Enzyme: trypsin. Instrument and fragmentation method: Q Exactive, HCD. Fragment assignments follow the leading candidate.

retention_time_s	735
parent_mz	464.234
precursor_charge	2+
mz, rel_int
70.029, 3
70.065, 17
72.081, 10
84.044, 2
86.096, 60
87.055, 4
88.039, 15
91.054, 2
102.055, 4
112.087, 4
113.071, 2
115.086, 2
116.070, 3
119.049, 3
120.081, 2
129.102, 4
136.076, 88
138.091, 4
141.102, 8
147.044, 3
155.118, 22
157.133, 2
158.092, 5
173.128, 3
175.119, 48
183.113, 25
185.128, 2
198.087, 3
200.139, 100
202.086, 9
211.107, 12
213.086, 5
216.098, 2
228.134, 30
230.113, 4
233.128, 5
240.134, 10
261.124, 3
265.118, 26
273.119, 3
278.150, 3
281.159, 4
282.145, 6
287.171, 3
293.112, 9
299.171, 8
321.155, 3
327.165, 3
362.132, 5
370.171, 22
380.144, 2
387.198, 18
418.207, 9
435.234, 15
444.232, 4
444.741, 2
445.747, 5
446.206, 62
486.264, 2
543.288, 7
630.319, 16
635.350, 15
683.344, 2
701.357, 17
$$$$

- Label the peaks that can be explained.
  {"y1 +R": 175.119, "y3 +PY": 435.234, "y5 +SI": 635.350, "b2 +YE": 293.112, "b3 +S": 380.144, "y1-NH3": 158.092, "y2-NH3": 321.155, "y3-NH3": 418.207, "b3-H2O": 362.132, "a2": 265.118, "imm P": 70.065, "imm E-H2O": 84.044, "imm L/I": 86.096, "imm E": 102.055, "imm R-NH3": 112.087, "imm Y": 136.076}

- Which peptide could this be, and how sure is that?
  * YESIPYR [95%]

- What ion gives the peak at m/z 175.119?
  At m/z 175.119: y1, corresponding to the last residue (R), charge 1+.

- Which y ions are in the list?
  y1, y3 and y5.

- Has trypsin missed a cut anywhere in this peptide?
  No missed sites.

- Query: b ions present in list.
  b2 and b3.